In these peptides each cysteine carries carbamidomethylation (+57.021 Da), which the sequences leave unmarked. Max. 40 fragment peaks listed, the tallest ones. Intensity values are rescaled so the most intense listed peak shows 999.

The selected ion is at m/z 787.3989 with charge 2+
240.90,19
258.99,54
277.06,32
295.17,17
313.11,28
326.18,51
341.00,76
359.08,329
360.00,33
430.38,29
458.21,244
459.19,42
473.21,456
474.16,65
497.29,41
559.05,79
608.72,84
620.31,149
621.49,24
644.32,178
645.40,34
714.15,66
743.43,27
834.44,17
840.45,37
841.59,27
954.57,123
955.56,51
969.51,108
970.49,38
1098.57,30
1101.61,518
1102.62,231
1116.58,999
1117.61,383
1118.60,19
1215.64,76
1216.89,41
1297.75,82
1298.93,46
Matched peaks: 277.06: y2, 341.00: b3-H2O, 359.08: b3, 360.00: b3 M+1, 458.21: b4, 459.19: b4 M+1, 473.21: y4, 474.16: y4 M+1, 559.05: y10^2, 608.72: y11^2, 620.31: y5, 621.49: y5 M+1, 834.44: y7, 954.57: b9, 955.56: b9 M+1, 1098.57: y10-H2O, 1101.61: b10, 1102.62: b10 M+1, 1116.58: y10, 1117.61: y10 M+1, 1215.64: y11, 1297.75: b12, 1298.93: b12 M+1
Call: DGWVPGKTLFPVEE
Conf.: 99%
Modifications: none; Calculated mass: 1572.7824 Da; Bonds covered: 6 of 13; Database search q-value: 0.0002; Protein: Probable ketol-acid reductoisomerase, mitochondrial (ilv5, P78827); Species: Schizosaccharomyces pombe

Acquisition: Taxon: Schizosaccharomyces pombe OY26. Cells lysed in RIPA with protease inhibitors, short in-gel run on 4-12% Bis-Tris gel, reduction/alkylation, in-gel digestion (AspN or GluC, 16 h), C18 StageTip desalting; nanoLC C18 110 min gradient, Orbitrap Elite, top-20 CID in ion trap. Recorded for this sample: strain: oy26; material: whole cell lysate; extract: in-gel digest with GluC. Proteolytic enzyme: Glu-C. Run on LTQ Orbitrap Elite, fragmented with CID. Fragment tolerance: 0.5 m/z.